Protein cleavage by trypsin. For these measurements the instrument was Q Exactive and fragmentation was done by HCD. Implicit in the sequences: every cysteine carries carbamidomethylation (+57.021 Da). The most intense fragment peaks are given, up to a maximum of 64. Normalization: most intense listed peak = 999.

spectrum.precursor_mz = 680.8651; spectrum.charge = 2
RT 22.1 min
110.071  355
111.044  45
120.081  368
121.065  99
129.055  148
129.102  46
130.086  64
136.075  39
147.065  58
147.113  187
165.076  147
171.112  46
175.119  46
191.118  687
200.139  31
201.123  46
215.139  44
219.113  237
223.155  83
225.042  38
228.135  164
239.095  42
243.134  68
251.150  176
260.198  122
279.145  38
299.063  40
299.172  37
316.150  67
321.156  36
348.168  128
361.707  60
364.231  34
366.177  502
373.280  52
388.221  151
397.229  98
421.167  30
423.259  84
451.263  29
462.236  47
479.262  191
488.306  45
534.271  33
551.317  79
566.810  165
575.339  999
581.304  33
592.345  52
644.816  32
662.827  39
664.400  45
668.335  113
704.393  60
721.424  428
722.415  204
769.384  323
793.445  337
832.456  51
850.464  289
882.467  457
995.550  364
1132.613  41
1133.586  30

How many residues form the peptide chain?
A total of 12 residues.

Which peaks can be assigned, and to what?
b3+ at 366.177, y8+ at 882.467, y9+ at 995.550, imm(H) at 110.071, y7+ at 769.384, b4+ at 479.262, y10++ at 566.810, b3-H2O+ at 348.168, y6+ at 668.335, b5+ at 592.345, a2+ at 201.123, y1+ at 175.119, y10+ at 1132.613, imm(Y) at 136.075, y2-NH3+ at 321.156, IHL internal at 364.231, y5+ at 581.304, a4+ at 451.263

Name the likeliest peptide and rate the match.
- DIHLLTSSGVYR (near certain, 99%)

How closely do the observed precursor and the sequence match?
The error is +0.7 ppm relative to the theoretical m/z of 680.8646.

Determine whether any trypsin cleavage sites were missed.
No missed cleavages.

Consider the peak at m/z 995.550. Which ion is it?
At m/z 995.550: y9+, corresponding to the last 9 residues (LLTSSGVYR), charge 1+.